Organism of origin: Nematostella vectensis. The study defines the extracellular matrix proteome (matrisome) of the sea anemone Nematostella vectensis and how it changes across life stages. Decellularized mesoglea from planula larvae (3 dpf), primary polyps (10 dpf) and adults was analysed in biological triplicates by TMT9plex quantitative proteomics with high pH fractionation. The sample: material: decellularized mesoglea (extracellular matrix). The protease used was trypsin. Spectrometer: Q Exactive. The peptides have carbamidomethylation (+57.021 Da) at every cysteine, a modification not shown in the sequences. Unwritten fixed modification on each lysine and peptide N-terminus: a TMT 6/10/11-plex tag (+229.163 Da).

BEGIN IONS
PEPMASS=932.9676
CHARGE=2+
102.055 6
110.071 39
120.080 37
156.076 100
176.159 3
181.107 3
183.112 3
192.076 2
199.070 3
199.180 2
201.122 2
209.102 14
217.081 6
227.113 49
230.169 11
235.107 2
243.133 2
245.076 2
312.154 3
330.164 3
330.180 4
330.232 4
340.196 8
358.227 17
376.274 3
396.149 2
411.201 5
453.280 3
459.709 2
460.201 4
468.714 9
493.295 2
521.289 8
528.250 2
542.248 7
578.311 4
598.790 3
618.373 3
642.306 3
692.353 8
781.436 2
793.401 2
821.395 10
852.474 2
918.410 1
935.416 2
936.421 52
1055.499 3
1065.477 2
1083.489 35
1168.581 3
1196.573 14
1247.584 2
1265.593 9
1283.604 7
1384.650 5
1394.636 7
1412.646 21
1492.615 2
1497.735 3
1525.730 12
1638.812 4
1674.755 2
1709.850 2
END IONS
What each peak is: 156.08 = y1 | 227.11 = y2 | 340.20 = y3 | 453.28 = y4 | 358.23 = b1 | 521.29 = b2 | 578.31 = b3 | 692.35 = b4 | 821.40 = b5 | 936.42 = b6 | 1083.49 = b7 | 1196.57 = b8 | 1283.60 = b9 | 1412.65 = b10 | 1525.73 = b11 | 1638.81 = b12 | 1709.85 = b13 | 209.10 = y2-H2O | 918.41 = b6-H2O | 1065.48 = b7-H2O | 1265.59 = b9-H2O | 1394.64 = b10-H2O | 330.23 = a1 | 493.30 = a2 | 793.40 = a5 | 1055.50 = a7 | 1168.58 = a8 | 1384.65 = a10 | 1497.74 = a11 | 183.11 = internal-LS-H2O | 199.07 = internal-SE-H2O | 201.12 = internal-LS | 217.08 = internal-SE | 243.13 = internal-EL | 245.08 = internal-ED | 312.15 = internal-LSE-H2O | 330.16 = internal-LSE | 102.06 = imm(E) | 110.07 = imm(H) | 120.08 = imm(F) | 230.17 = cleaved tag
Candidate peptides:
#1 QYGNEDFLSELIAH: very strong
Elemental formula: C81[13C]4H126N19[15N]O27 | Monoisotopic mass: 1863.9206 Da | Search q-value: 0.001 | Source protein: T-complex protein 1 subunit theta (NEMVEDRAFT_v1g244189, A7SBU6) | Organism: Nematostella vectensis | Neutral mass: 1863.921 Da | Peptide ends: one end was not made by the enzyme